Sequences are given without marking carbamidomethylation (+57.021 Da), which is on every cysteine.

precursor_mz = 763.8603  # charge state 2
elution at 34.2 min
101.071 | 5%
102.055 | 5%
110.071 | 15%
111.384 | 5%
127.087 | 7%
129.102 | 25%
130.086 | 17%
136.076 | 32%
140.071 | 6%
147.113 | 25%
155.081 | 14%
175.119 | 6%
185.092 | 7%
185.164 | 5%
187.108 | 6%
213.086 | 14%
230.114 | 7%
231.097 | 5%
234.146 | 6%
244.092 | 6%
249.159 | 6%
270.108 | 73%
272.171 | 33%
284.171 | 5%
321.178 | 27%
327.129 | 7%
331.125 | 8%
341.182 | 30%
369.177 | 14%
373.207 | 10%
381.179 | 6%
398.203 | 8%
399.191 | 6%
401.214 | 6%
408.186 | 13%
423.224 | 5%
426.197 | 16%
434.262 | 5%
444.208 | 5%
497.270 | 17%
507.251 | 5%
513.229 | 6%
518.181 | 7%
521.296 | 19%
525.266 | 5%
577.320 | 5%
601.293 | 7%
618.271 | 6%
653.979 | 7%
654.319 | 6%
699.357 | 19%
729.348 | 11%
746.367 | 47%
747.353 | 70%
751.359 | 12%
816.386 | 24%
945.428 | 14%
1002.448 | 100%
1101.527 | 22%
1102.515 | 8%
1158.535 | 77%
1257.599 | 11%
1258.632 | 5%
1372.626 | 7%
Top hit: GPDVGVGESQAEEPR (confident)
Formula: C62H99N19O26
Precursor error: +3.4 ppm
Intensity explained: 55%
Backbone bonds with an ion: 12 of 14
Species: Homo sapiens
Stretches of unproven order: G1-P2, A11-E12
Peak assignments:
101.071 | 5% <immonium Q>
102.055 | 5% <immonium E>
110.071 | 15% <?>
111.384 | 5% <?>
127.087 | 7% <a2>
129.102 | 25% <?>
130.086 | 17% <?>
136.076 | 32% <?>
140.071 | 6% <?>
147.113 | 25% <?>
155.081 | 14% <b2>
175.119 | 6% <y1>
185.092 | 7% <PD-CO internal>
185.164 | 5% <?>
187.108 | 6% <?>
213.086 | 14% <PD internal>
230.114 | 7% <?>
231.097 | 5% <?>
234.146 | 6% <?>
244.092 | 6% <?>
249.159 | 6% <?>
270.108 | 73% <b3>
272.171 | 33% <y2>
284.171 | 5% <?>
321.178 | 27% <?>
327.129 | 7% <?>
331.125 | 8% <?>
341.182 | 30% <a4>
369.177 | 14% <b4>
373.207 | 10% <?>
381.179 | 6% <?>
398.203 | 8% <a5>
399.191 | 6% <?>
401.214 | 6% <y3>
408.186 | 13% <b5-H2O>
423.224 | 5% <?>
426.197 | 16% <b5>
434.262 | 5% <?>
444.208 | 5% <?>
497.270 | 17% <a6>
507.251 | 5% <b6-H2O>
513.229 | 6% <y4-NH3>
518.181 | 7% <?>
521.296 | 19% <?>
525.266 | 5% <b6>
577.320 | 5% <?>
601.293 | 7% <y5>
618.271 | 6% <?>
653.979 | 7% <?>
654.319 | 6% <?>
699.357 | 19% <?>
729.348 | 11% <y6>
746.367 | 47% <?>
747.353 | 70% <?>
751.359 | 12% <?>
816.386 | 24% <y7>
945.428 | 14% <y8>
1002.448 | 100% <y9>
1101.527 | 22% <y10>
1102.515 | 8% <?>
1158.535 | 77% <y11>
1257.599 | 11% <y12>
1258.632 | 5% <?>
1372.626 | 7% <y13>

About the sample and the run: Taxon: Homo sapiens. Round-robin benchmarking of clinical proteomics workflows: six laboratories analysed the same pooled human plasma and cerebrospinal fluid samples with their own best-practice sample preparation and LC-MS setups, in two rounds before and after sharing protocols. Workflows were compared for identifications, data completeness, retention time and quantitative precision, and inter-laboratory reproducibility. Digestion: trypsin. Fragmentation | HCD.